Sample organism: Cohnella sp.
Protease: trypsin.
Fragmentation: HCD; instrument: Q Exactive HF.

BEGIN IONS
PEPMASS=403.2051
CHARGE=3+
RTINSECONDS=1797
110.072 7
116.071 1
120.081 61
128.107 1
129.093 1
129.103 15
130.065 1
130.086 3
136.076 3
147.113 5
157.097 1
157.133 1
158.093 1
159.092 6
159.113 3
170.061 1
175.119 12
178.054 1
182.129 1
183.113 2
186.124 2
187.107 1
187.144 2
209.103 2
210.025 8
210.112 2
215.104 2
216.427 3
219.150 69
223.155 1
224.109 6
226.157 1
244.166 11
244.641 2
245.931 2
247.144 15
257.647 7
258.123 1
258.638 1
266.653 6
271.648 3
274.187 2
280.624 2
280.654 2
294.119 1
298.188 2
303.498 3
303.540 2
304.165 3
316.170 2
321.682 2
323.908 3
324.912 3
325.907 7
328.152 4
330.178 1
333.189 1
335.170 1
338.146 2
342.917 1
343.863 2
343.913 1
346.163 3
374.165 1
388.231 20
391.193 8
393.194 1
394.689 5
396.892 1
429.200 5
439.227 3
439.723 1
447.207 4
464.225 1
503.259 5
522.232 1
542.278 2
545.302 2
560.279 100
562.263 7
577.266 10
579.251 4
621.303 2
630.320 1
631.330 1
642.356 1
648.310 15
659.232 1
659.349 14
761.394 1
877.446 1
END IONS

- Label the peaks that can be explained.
  y1 = 175.119, y2 = 304.165, y3 = 391.193, y4 = 577.266, y5 = 648.310, y6 = 761.394, b2 = 209.103, b3 = 346.163, b4 = 447.207, b4^2 = 224.109, b5^2 = 280.654, b6 = 631.330, b6^2 = 316.170, y1-NH3 = 158.093, y3-NH3 = 374.165, y4-NH3^2 = 280.624, b3-H2O = 328.152, b4-H2O = 429.200, b4-H2O^2 = 215.104, b5-H2O = 542.278, b5-H2O^2 = 271.648, immonium H = 110.072, immonium W = 159.092

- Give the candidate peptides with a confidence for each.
  HAHTLAWSER
Match confidence: confident

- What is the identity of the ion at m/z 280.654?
  The signal at m/z 280.654 corresponds to b5^2, namely the first 5 residues (HAHTL), charge 2+.

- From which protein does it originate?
  NAD(P)H-dependent oxidoreductase (KB449_28545, A0ABT6TQ89, Cohnella hashimotonis), residues 62 to 71.